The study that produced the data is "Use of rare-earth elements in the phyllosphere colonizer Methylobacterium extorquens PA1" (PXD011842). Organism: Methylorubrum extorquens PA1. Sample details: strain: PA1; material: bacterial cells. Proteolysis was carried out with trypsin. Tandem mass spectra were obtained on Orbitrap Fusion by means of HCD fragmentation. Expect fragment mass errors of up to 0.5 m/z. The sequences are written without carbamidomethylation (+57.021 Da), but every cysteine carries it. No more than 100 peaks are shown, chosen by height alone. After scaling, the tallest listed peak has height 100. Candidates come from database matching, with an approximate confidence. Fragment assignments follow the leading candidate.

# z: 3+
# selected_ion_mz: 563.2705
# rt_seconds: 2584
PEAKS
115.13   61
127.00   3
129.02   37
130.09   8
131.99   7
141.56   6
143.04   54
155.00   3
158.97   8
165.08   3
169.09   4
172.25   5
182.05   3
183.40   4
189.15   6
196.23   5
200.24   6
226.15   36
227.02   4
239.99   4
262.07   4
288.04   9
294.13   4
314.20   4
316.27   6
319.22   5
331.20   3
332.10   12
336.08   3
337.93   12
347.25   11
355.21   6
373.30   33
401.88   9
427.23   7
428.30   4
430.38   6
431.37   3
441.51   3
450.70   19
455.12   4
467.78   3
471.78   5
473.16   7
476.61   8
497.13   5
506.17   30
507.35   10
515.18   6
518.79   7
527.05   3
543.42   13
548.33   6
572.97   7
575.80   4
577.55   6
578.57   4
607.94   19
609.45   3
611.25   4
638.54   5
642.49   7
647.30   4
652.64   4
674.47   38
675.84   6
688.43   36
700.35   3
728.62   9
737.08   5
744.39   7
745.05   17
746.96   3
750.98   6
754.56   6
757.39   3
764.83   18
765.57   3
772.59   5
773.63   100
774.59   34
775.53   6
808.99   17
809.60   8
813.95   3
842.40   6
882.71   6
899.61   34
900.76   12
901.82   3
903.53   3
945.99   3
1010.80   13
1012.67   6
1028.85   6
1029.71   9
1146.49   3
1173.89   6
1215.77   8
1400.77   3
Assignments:
373.30 y3
674.47 y6
401.88 y7²⁺
899.61 y8
450.70 y8²⁺
607.94 y10²⁺
745.05 y12²⁺
773.63 y13²⁺
808.99 y14²⁺
143.04 b2
200.24 b3
314.20 b4
129.02 y1-H2O
115.13 a2
172.25 a3
337.93 y6²⁺ or y9-H2O³⁺
506.17 y9-H2O²⁺ or y9-NH3²⁺
764.83 y13-H2O²⁺ or y13-NH3²⁺
900.76 y8+i
Ranked matches:
#1 AAGNCWEPKPGFPEK, 0.99
Modified residues: only the fixed ones
Calculated monoisotopic mass: 1686.7824 Da
Mass error: +4.3 ppm
Measured neutral mass: 1686.790 Da
Order taken from the database: W6-E7, P10-F12, P13-K15